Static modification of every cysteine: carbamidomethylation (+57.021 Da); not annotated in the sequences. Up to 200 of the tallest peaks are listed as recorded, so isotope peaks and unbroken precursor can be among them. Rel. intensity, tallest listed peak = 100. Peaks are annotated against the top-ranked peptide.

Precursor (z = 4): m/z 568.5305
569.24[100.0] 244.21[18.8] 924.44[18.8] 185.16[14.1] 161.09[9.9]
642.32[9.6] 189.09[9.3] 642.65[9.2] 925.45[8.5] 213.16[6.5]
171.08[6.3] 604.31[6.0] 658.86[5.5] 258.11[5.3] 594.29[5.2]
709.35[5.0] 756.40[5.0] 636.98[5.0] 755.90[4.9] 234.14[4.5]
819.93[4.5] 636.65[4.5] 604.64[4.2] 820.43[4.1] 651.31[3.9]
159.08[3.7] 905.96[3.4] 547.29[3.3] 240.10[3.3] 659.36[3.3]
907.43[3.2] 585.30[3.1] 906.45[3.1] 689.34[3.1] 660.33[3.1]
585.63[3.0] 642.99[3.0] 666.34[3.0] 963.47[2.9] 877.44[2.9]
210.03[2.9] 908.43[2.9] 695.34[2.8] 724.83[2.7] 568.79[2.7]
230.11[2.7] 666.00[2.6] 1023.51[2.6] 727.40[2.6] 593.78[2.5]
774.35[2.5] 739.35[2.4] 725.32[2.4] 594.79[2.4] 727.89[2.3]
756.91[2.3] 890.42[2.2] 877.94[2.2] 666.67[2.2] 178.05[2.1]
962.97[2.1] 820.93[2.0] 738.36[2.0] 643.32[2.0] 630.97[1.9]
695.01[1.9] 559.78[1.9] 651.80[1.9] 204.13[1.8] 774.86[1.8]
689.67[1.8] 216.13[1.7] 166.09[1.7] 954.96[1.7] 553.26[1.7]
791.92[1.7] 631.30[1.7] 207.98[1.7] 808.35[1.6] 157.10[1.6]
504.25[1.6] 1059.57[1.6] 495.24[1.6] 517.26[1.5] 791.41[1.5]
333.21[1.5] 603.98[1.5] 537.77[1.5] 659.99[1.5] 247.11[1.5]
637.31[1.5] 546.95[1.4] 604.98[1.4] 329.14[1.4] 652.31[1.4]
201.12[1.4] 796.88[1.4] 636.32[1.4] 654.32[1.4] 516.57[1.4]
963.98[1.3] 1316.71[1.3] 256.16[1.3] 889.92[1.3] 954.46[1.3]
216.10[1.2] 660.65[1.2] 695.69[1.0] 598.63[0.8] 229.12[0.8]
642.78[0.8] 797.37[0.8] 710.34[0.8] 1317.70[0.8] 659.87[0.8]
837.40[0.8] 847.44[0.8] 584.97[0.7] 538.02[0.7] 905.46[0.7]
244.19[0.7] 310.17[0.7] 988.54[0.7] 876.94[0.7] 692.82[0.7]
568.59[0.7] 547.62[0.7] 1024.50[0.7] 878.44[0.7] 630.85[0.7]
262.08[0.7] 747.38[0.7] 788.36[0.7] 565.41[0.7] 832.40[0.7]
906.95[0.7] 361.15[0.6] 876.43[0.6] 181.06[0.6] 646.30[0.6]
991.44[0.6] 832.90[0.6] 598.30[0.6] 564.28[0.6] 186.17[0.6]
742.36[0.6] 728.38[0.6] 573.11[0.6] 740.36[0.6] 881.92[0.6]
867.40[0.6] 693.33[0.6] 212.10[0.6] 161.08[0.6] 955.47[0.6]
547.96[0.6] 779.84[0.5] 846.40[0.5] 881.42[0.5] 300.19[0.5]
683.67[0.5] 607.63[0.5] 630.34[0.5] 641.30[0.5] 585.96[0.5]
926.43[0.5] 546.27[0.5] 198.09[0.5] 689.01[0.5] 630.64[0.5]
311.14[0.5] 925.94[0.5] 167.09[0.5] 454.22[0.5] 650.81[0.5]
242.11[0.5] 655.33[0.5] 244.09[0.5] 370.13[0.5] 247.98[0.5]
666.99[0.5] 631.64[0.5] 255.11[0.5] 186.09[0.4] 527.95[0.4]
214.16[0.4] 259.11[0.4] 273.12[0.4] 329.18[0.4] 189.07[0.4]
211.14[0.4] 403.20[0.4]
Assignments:
234.14  y2 +SK
333.21  y3 +V
988.54  y9
1059.57  y10 +A
630.34  y12 2+ +SL
1316.71  y13 +G
658.86  y13 2+
727.40  y14 2+ +H
755.90  y15 2+ +G
791.41  y16 2+ +A
527.95  y16 3+
819.93  y17 2+ +G
546.95  y17 3+
877.44  y18 2+ +N[Deamidated]
585.30  y18 3+
905.96  y19 2+ +G
604.31  y19 3+
962.97  y20 2+ +N
642.32  y20 3+
666.00  y21 3+ +A
695.01  y22 3+ +S
189.09  b2 +ST
216.13  y2-H2O
747.38  y15-NH3 2+
954.46  y20-NH3 2+
171.08  b2-H2O
258.11  b3-H2O
329.14  b4-H2O
797.37  b18-H2O 2+
161.09  a2
186.09  int GAG
244.09  int N[Deamidated]GA
255.11  int SAN-H2O
256.16  int LAA
273.12  int SAN
329.18  int GSLA
259.11  b3-H2O M+1
585.63  y18 3+ M+1
604.64  y19 3+ M+1
604.98  y19 3+ M+2
642.65  y20 3+ M+1
642.99  y20 3+ M+2
643.32  y20 3+ M+3
659.36  y13 2+ M+1
666.34  y21 3+ M+1
695.34  y22 3+ M+1
756.40  y15 2+ M+1
820.43  y17 2+ M+1
820.93  y17 2+ M+2
877.94  y18 2+ M+1
878.44  y18 2+ M+2
906.45  y19 2+ M+1
906.95  y19 2+ M+2
954.96  y20-NH3 2+ M+1
955.47  y20-NH3 2+ M+2
963.47  y20 2+ M+1
963.98  y20 2+ M+2
1317.70  y13 M+1
Proposed peptide: STSANGN[Deamidated]GAGHGSLAATRPTEVSK - 0.95
Mods: deamidation on N7
Elemental formula: C91H151N31O37
Calculated monoisotopic mass: 2270.0887 Da
Precursor mass error: +1.8 ppm
Explained intensity: 32%
Cleavages seen: 15 of 23
Source protein: 2-oxoglutarate ferredoxin oxidoreductase subunit alpha (RAM_02775, A0A9R0NR10)
Protein positions: 2-25
Observed mass: 2270.093 Da

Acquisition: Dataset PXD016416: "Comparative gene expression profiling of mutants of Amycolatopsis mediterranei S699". The sample was sourced from Amycolatopsis mediterranei S699. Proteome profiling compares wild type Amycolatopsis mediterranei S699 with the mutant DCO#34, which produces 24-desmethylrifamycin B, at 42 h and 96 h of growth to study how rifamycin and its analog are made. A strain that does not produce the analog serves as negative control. The sample: material: cells. The peptides result from digestion with trypsin. Instrument for these spectra: Q Exactive.